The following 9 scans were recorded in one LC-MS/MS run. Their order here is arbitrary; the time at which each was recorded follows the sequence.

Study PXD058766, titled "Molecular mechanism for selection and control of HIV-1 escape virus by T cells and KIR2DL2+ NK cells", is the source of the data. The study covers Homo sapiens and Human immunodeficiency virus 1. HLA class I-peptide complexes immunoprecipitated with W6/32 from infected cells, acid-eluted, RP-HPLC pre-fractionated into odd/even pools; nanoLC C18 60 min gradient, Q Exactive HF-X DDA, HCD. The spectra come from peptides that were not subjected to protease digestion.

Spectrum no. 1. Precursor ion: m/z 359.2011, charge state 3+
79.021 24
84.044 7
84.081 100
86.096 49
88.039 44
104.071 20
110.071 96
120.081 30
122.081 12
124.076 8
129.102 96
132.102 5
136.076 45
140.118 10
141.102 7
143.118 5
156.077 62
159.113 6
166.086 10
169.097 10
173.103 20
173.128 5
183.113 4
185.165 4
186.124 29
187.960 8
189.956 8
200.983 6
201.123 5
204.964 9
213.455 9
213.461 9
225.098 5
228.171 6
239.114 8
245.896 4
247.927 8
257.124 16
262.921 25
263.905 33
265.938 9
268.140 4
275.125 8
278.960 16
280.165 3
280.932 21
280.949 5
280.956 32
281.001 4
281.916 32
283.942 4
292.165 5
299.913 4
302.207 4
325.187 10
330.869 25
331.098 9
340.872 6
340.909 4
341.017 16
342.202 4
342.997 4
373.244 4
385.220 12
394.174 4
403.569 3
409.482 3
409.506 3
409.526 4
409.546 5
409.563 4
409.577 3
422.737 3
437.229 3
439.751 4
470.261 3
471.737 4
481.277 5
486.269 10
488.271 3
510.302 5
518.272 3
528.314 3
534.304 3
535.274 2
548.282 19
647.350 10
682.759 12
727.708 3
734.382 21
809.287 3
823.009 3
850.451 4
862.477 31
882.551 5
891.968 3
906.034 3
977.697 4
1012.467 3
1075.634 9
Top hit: NVKSVYKTH (confidence 99%)
Peaks accounted for:
84.081: immonium K-NH3
110.071: immonium H
156.077: y1
136.076: immonium Y
862.477: y7
186.124: a2
734.382: y6
548.282: y4
257.124: y2
385.220: y3
647.350: y5
325.187: b3-NH3
239.114: y2-H2O
510.302: b5-H2O
481.277: y8^2
528.314: b5
422.737: y7-H2O^2
Elution time: 24.1 minutes

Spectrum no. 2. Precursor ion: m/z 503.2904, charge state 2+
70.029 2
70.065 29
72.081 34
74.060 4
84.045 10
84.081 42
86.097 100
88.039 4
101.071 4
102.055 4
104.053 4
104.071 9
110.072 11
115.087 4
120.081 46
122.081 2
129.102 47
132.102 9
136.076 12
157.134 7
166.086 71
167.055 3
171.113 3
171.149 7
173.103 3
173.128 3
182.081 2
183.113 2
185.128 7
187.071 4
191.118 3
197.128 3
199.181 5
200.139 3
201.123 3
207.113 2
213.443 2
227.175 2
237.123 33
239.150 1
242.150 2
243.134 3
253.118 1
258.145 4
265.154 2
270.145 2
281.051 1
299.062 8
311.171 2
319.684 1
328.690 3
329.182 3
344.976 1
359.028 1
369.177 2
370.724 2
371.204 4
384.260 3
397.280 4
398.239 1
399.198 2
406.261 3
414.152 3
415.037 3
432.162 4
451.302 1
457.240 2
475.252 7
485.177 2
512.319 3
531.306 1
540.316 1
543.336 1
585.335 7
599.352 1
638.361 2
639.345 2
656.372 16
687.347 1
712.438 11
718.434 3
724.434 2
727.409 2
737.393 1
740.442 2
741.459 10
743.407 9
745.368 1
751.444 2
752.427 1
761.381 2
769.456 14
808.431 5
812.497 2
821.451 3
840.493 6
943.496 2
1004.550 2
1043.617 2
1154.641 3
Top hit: LAKAQSGLAF (confidence 99%)
Peaks accounted for:
86.097: immonium L/I
166.086: y1
120.081: immonium F
84.081: immonium K-NH3
237.123: y2
656.372: b7
769.456: b8
84.045: immonium Q-NH3
741.459: a8
185.128: b2
157.134: a2
840.493: b9
258.145: SGL internal
101.071: immonium Q
384.260: b4
329.182: SGLA internal
512.319: b5
171.113: GL internal
200.139: AK internal
821.451: y8
328.690: b7^2
812.497: a9
638.361: b7-H2O
639.345: b7-NH3
242.150: GLA internal
751.444: b8-H2O
319.684: b7-H2O^2
599.352: b6
752.427: b8-NH3
Elution time: 45.8 minutes

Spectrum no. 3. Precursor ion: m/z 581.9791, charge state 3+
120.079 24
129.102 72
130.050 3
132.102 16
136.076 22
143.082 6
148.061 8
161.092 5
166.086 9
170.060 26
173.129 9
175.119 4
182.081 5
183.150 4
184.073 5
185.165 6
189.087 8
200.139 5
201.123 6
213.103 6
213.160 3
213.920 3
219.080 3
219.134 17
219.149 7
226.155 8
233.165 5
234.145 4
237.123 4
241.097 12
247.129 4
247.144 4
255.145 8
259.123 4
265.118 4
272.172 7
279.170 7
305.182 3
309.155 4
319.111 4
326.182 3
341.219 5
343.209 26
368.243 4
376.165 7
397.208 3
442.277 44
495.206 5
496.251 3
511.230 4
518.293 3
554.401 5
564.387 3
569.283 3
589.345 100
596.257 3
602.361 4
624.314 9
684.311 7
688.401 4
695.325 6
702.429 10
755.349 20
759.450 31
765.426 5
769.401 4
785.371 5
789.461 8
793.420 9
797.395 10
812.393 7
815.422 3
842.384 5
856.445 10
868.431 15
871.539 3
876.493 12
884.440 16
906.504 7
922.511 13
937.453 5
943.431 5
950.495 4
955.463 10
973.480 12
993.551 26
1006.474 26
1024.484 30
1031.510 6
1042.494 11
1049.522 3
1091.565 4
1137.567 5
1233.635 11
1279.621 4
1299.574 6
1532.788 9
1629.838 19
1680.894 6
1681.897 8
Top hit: IGNHFDLASSIFVAPR (confidence 99%)
Peaks accounted for:
589.345: y5
442.277: y4
1024.484: b10-H2O
343.209: y3
120.079: immonium F
868.431: b8
876.493: y8
1042.494: b10
797.395: b7
702.429: y6
955.463: b9
789.461: y7
255.145: y2-NH3
684.311: b6
272.172: y2
1137.567: b11-H2O
937.453: b9-H2O
175.119: y1
769.401: a7
326.182: y3-NH3
569.283: b5
Elution time: 64.5 minutes

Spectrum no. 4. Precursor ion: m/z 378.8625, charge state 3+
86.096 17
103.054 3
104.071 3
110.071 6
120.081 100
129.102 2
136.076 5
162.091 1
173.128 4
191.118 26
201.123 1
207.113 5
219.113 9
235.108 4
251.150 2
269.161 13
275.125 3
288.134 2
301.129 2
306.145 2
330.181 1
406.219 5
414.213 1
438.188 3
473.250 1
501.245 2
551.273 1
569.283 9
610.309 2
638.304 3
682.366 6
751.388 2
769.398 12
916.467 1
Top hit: FAFSIYHHL (confidence 99%)
Peaks accounted for:
120.081: immonium F
191.118: a2
86.096: immonium L/I
269.161: y2
769.398: y6
219.113: b2
569.283: y4
110.071: immonium H
682.366: y5
406.219: y3
136.076: immonium Y
207.113: FS-CO internal
235.108: FS internal
173.128: SI-CO internal
275.125: HH internal
438.188: YHH internal
501.245: SIYH internal
306.145: AFS internal
301.129: YH internal
288.134: AFS-H2O internal
251.150: y2-H2O
751.388: y6-H2O
916.467: y7
551.273: y4-H2O
414.213: IYH internal
201.123: SI internal
Elution time: 55.1 minutes

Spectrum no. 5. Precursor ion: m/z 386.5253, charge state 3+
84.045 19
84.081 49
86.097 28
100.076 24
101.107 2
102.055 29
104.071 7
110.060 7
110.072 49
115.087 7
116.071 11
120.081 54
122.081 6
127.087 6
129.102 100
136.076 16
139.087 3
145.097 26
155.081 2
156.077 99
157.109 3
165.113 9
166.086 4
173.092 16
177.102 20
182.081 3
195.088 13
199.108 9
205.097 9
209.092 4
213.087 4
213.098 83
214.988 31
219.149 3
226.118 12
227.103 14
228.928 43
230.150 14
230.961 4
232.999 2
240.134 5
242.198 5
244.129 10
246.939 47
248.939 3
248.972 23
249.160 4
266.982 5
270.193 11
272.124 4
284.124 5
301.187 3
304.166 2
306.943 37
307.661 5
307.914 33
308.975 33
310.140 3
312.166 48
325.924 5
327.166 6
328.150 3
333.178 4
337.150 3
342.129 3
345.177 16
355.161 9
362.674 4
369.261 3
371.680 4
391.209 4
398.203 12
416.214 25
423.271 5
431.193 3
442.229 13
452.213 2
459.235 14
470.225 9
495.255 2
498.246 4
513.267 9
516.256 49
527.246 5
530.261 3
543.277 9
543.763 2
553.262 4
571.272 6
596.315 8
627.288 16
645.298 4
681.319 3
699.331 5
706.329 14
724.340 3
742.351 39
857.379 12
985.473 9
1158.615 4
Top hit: ATKDPEGFVGH (confidence 99%)
Peaks accounted for:
156.077: y1
213.098: y2
120.081: immonium F
516.256: y5
84.081: immonium K-NH3
110.072: immonium H
312.166: y3
742.351: y7
102.055: immonium E
145.097: a2
416.214: b4
84.045: immonium E-H2O
173.092: b2
345.177: TKD internal
627.288: y6-H2O
459.235: y4
442.229: TKDP internal
195.088: y2-H2O
398.203: b4-H2O
857.379: y8
513.267: b5
470.225: KDPE internal
985.473: y9
327.166: TKD-H2O internal
284.124: PEG internal
699.331: b7
371.680: y7^2
645.298: y6
362.674: y7-H2O^2
530.261: PEGFV internal
342.129: DPE internal
301.187: b3
681.319: b7-H2O
431.193: PEGF internal
724.340: y7-H2O
495.255: b5-H2O
304.166: GFV internal
101.107: immonium K
543.763: y10^2
155.081: b2-H2O
Elution time: 33.9 minutes

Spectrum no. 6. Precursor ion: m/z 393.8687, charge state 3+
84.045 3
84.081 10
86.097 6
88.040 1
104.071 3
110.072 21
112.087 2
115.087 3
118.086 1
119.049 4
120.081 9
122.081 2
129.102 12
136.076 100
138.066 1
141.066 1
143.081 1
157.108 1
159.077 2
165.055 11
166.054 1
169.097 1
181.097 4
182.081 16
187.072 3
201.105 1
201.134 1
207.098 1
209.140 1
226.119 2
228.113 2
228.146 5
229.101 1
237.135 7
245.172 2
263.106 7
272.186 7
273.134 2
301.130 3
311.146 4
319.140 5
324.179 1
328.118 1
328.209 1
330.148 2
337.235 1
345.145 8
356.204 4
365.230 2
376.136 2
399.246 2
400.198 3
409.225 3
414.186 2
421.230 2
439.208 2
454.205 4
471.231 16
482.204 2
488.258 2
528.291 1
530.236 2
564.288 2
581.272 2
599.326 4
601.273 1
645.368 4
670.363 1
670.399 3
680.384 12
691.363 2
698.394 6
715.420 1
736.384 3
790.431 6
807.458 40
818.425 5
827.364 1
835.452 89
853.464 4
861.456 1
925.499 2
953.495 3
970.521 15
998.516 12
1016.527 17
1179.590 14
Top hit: RAQDKVHYY (confidence 99%)
Peaks accounted for:
136.076: immonium Y
835.452: b7
807.458: a7
110.072: immonium H
471.231: b4
182.081: y1
970.521: a8
1179.590: parent
998.516: b8
680.384: b6-H2O
84.081: immonium K-NH3
345.145: y2
237.135: VH internal
698.394: b6
228.146: b2
818.425: b7-NH3
356.204: b3
599.326: b5
454.205: b4-NH3
84.045: immonium Q-NH3
301.130: HY internal
400.198: VHY internal
670.399: a6
409.225: b7-H2O^2
482.204: y3
581.272: y4
365.230: KVH internal
273.134: HY-CO internal
112.087: immonium R-NH3
328.209: a3
88.040: immonium D
528.291: KVHY internal
209.140: VH-CO internal
Elution time: 27.9 minutes

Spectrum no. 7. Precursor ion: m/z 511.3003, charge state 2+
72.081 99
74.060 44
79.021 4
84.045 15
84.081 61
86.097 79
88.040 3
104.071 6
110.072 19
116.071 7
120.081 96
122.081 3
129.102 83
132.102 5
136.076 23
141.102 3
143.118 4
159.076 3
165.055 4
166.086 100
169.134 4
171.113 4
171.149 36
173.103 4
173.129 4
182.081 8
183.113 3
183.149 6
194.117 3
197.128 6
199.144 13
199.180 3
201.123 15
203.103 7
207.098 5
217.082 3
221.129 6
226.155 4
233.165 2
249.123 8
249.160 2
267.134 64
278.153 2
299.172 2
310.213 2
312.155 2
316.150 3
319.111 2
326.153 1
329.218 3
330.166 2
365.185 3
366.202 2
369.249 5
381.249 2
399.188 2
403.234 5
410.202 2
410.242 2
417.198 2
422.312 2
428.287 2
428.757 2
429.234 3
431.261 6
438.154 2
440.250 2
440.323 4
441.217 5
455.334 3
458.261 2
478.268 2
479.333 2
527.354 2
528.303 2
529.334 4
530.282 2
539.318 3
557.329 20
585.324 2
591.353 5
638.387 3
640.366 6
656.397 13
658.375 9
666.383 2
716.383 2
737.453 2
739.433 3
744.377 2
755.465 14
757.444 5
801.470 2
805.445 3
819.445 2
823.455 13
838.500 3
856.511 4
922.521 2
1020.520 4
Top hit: VVKLSEVTF (confidence 99%)
Peaks accounted for:
166.086: y1
72.081: immonium V
120.081: immonium F
86.097: immonium L/I
267.134: y2
84.081: immonium K-NH3
74.060: immonium T
171.149: a2
84.045: immonium E-H2O
201.123: LS internal
755.465: b7
199.144: b2
823.455: y7
656.397: b6
249.123: y2-H2O
173.129: LS-CO internal
440.323: b4
856.511: b8
638.387: b6-H2O
183.113: LS-H2O internal
805.445: y7-H2O
429.234: LSEV internal
316.150: SEV internal
838.500: b8-H2O
329.218: KLS internal
217.082: SE internal
428.757: b8^2
312.155: LSE-H2O internal
330.166: LSE internal
422.312: b4-H2O
310.213: b3-NH3
458.261: KLSE internal
428.287: VKLS internal
737.453: b7-H2O
417.198: SEVT internal
922.521: y8
527.354: b5
366.202: y3
Elution time: 57.0 minutes

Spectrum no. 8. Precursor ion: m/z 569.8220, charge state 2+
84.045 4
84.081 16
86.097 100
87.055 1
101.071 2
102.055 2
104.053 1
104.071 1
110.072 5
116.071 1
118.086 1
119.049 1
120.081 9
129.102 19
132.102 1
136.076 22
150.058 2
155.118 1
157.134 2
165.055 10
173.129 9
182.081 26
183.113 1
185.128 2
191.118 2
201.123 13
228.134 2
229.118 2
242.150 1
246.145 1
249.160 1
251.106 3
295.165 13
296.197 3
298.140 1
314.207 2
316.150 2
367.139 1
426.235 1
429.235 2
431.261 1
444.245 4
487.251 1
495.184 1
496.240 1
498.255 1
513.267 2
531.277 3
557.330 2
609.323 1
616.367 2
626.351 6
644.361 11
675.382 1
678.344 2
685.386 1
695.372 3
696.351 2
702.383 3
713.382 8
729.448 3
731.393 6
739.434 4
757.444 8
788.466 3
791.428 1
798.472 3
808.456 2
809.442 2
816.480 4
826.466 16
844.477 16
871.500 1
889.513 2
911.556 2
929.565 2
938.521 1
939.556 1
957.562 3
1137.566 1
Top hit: LSKDSILSLY (confidence 99%)
Peaks accounted for:
86.097: immonium L/I
182.081: y1
136.076: immonium Y
826.466: b8-H2O
844.477: b8
84.081: immonium K-NH3
295.165: y2
201.123: b2
644.361: b6
173.129: a2
757.444: b7
626.351: b6-H2O
816.480: a8
444.245: b4
739.434: b7-H2O
729.448: a7
531.277: b5
296.197: SIL-H2O internal
957.562: b9
316.150: DSI internal
929.565: a9
616.367: a6
429.235: DSIL internal
513.267: b5-H2O
314.207: SIL internal
939.556: b9-H2O
298.140: DSI-H2O internal
426.235: b4-H2O
183.113: b2-H2O
938.521: y8
Elution time: 63.8 minutes

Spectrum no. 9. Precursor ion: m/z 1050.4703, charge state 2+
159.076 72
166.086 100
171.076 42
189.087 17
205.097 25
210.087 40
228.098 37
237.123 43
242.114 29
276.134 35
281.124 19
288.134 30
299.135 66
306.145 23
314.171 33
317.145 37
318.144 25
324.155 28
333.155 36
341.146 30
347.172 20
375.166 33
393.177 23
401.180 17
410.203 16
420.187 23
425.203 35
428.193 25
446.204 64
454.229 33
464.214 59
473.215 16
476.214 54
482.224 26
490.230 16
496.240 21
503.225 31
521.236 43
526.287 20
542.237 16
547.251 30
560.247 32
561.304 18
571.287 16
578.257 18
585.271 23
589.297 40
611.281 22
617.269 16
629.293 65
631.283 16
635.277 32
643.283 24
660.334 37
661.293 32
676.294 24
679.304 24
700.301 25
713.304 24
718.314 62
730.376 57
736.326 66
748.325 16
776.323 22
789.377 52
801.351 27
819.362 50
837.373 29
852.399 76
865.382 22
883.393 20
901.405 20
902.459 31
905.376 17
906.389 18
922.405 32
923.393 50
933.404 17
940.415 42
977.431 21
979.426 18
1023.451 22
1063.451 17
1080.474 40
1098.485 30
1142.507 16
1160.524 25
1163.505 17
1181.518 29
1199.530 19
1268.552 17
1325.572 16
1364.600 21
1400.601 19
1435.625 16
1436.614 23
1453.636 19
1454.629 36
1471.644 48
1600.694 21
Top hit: STFGQNTGFGTTSGGAFGTSAF (confidence 99%)
Peaks accounted for:
166.086: y1
159.076: TG internal
736.326: b7
629.293: y6
718.314: b7-H2O
464.214: y5-H2O
923.393: b9-NH3
1471.644: b16
237.123: y2
521.236: b5
171.076: b2-H2O
940.415: b9
1080.474: b11-H2O
317.145: GTSA internal
1454.629: b16-NH3
333.155: FGQ internal
425.203: y4
276.134: GAF internal
375.166: b4-H2O
635.277: b6
922.405: b9-H2O
503.225: b5-H2O
1098.485: b11
1181.518: b12-H2O
324.155: y3
482.224: y5
1160.524: y13
205.097: FG internal
318.144: b3-H2O
420.187: NTGF internal
306.145: y3-H2O
393.177: b4
776.323: b8-NH3
611.281: y6-H2O
1364.600: y15
1600.694: b17-H2O
901.405: y10
883.393: y10-H2O
1400.601: b15
1453.636: b16-H2O
1199.530: b12
979.426: b10-H2O
1268.552: b13-H2O
401.180: GQNT internal
189.087: b2
617.269: b6-H2O
1142.507: y13-H2O
1325.572: b14-H2O
Elution time: 76.0 minutes